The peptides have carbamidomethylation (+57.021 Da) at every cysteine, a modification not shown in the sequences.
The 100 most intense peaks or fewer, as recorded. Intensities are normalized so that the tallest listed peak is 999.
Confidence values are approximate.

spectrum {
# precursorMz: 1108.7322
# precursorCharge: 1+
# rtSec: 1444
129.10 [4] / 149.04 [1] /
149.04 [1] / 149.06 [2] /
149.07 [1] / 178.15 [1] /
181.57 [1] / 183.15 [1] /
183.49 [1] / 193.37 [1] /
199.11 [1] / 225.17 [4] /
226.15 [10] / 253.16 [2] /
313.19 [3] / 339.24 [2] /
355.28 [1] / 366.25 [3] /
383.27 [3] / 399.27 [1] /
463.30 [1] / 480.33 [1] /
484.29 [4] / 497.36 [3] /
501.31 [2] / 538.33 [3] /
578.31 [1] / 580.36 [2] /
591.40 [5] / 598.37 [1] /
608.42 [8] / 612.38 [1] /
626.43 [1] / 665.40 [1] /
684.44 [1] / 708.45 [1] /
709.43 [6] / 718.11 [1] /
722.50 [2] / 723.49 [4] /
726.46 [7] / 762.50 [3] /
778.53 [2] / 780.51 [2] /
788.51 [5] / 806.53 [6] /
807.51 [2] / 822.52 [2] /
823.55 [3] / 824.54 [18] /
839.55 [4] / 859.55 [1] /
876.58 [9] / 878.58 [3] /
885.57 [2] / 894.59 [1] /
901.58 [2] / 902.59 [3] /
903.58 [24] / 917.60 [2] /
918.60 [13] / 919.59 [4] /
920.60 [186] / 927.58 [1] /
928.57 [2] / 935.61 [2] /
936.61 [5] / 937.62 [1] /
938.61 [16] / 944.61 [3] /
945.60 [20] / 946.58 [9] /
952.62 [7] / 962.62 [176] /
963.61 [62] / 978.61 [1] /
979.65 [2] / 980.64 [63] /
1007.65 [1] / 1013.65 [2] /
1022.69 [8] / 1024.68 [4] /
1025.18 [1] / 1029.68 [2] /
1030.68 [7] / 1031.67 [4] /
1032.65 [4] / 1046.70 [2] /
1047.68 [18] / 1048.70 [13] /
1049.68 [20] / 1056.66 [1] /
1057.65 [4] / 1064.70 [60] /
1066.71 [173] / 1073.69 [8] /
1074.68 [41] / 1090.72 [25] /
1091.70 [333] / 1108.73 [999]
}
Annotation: 1108.73 (parent), 1091.70 (parent-17), 962.62 (b8), 1090.72 (parent-18), 945.60 (b8-17), 226.15 (int PK), 608.42 (b5), 952.62 (y8), 726.46 (y6), 709.43 (y6-17), 806.53 (b7), 788.51 (b7-18), 591.40 (b5-17), 129.10 (y1-18), 484.29 (y4-17), 839.55 (y7), 383.27 (b3), 944.61 (b8-18), 822.52 (y7-17), 501.31 (y4), 778.53 (a7), 339.24 (int LPK), 935.61 (y8-17), 580.36 (int PKPTR), 480.33 (b4), 708.45 (y6-18), 612.38 (y5-17), 463.30 (b4-17), 355.28 (a3), 199.11 (int PT)
Putative peptide: RILPKPTRK
Match confidence: 99%
Molecular formula: C50H93N17O11
Calculated mass: 1107.7240 Da
Precursor mass error: +0.8 ppm
Protein match: Small ribosomal subunit protein eS7 (RPS7, P62081)
Location: 99-107
Species: Homo sapiens
Precursor neutral mass: 1107.725 Da
Residues whose order the peaks leave open: P6-T7

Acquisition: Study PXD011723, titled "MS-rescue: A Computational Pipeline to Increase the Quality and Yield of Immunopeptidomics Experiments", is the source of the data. Sample: Homo sapiens. Immunopeptidomics of the Jurkat T-cell leukemia line, in which HLA class I peptides were isolated after cell lysis with different detergents at concentrations above or below their critical micelle concentration. The data serve to test a computational pipeline that refines peptide-spectrum assignment using the HLA allele binding specificities of the cell line. Detergent lysis, W6/32 anti-HLA class I immunoprecipitation, acid elution, reversed-phase prefractionation pooled into two fractions (odd/even), nano-UPLC-MS/MS on Orbitrap Fusion Lumos, unspecific cleavage, label-free. These are peptides measured without any protease digest. Note that the instrument was Orbitrap Fusion Lumos.